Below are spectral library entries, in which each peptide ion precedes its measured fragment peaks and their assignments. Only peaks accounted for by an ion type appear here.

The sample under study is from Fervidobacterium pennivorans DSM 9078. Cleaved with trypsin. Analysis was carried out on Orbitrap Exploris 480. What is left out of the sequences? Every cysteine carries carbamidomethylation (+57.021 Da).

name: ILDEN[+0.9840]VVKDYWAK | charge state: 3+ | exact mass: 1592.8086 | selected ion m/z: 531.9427
  129.102 655 <y(1)-H2O>
  130.086 334 <y(1)-NH3>
  136.075 386 <imm Y>
  147.113 666 <y(1)>
  159.091 444 <imm W>
  199.181 999 <a(2)>
  201.123 277 <y(2)-NH3>
  217.082 258 <internal DE-CO>
  218.150 487 <y(2)>
  227.175 254 <b(2)>
  229.119 296 <internal LD>
  245.077 382 <internal DE>
  344.147 125 <internal EN[+0.9840]V>
  360.103 746 <internal DEN[+0.9840]>
  404.229 183 <y(3)>
  459.172 299 <internal DEN[+0.9840]V>
  562.292 181 <y(9)++>
  567.287 305 <y(4)>
  626.812 280 <y(10)++>
  664.307 237 <y(5)-H2O>
  682.320 320 <y(5)>
  684.327 565 <y(11)++>
  740.871 614 <y(12)++>
  810.413 473 <y(6)>
  909.478 732 <y(7)>
  1008.547 189 <y(8)>
  1123.583 177 <y(9)>
  1124.578 194 <y(9) iso1>
Assignment confidence: 99%

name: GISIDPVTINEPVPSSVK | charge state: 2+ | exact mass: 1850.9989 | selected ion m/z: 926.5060
  129.102 68 <y(1)-H2O>
  143.118 409 <a(2)>
  147.112 93 <y(1)>
  169.133 256 <internal PV-CO>
  171.113 364 <b(2)>
  173.128 278 <internal IS-CO>
  197.128 175 <internal PV>
  201.123 262 <internal IS>
  240.134 289 <b(3)-H2O>
  258.145 510 <b(3)>
  280.165 108 <internal PVT-H2O>
  298.176 155 <internal PVT>
  312.155 73 <internal DPV>
  316.150 540 <internal SID>
  333.213 56 <y(3)>
  371.191 43 <internal VPSS>
  413.200 90 <internal SIDP>
  468.243 121 <b(5)-H2O>
  486.256 115 <b(5)>
  499.288 43 <y(5)-H2O>
  517.297 942 <y(5)>
  654.345 148 <internal PVTINE>
  675.372 62 <y(13)-NH3++>
  682.376 80 <b(7)>
  683.881 181 <y(13)++>
  713.419 622 <y(7)>
  824.449 94 <y(8)-H2O>
  842.460 179 <y(8)>
  939.479 53 <y(9)-NH3>
  956.504 542 <y(9)>
  1069.586 268 <y(10)>
  1153.606 40 <y(11)-NH3>
  1170.635 595 <y(11)>
  1269.699 113 <y(12)>
  1348.749 50 <y(13)-H2O>
  1349.737 67 <y(13)-NH3>
  1366.758 999 <y(13)>
  1481.784 357 <y(14)>
Assignment confidence: 99%

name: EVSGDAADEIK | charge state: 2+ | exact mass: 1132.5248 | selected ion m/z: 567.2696
  129.102 328 <y(1)-H2O>
  130.086 63 <y(1)-NH3>
  145.061 152 <internal SG>
  147.113 192 <y(1)>
  201.123 999 <a(2)>
  211.107 135 <b(2)-H2O>
  229.117 154 <b(2)>
  245.077 43 <internal DE>
  260.088 231 <internal SGD>
  260.197 130 <y(2)>
  298.141 109 <b(3)-H2O>
  316.114 47 <internal ADE>
  331.124 59 <internal SGDA>
  371.228 70 <y(3)-H2O>
  387.152 51 <internal AADE>
  389.238 60 <y(3)>
  470.190 47 <b(5)-H2O>
  504.270 116 <y(4)>
  575.303 170 <y(5)>
  646.342 265 <y(6)>
  761.372 168 <y(7)>
  800.374 28 <y(8)-H2O>
  818.386 268 <y(8)>
  905.421 627 <y(9)>
Assignment confidence: 99%

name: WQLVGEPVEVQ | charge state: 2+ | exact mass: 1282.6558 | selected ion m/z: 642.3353
  130.050 410 <y(1)-NH3>
  147.076 999 <y(1)>
  159.091 298 <imm W>
  229.118 105 <y(2)-NH3>
  246.144 280 <y(2)>
  298.117 78 <b(2)-NH3>
  315.145 257 <b(2)>
  326.170 279 <internal EPV>
  399.221 80 <internal LVGE>
  425.239 106 <internal PVEV>
  428.228 149 <b(3)>
  527.297 76 <b(4)>
  571.311 144 <y(5)>
  1038.514 44 <b(9)>
Assignment confidence: 99%

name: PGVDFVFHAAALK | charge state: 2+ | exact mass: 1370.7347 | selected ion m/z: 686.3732
  120.081 496 <imm F>
  127.087 128 <a(2)>
  129.102 819 <y(1)-H2O>
  130.086 240 <y(1)-NH3>
  143.081 75 <internal AA>
  147.113 440 <y(1)>
  155.081 999 <b(2)>
  157.097 100 <internal GV>
  214.119 87 <internal AAA>
  226.155 136 <a(3)>
  254.150 315 <b(3)>
  260.197 153 <y(2)>
  331.235 113 <y(3)>
  362.171 73 <internal VDF>
  369.177 512 <b(4)>
  402.272 131 <y(4)>
  450.226 116 <b(8)++>
  473.309 180 <y(5)>
  485.743 140 <b(9)++>
  488.250 138 <a(5)>
  516.246 175 <b(5)>
  521.261 196 <b(10)++>
  556.780 134 <b(11)++>
  587.316 72 <a(6)>
  610.368 251 <y(6)>
  615.315 77 <b(6)>
  757.436 458 <y(7)>
  856.505 281 <y(8)>
  899.442 96 <b(8)>
  970.478 82 <b(9)>
  1003.573 284 <y(9)>
  1041.513 106 <b(10)>
  1112.555 161 <b(11)>
  1118.599 382 <y(10)>
  1217.664 79 <y(11)>
  1274.690 219 <y(12)>
Assignment confidence: 99%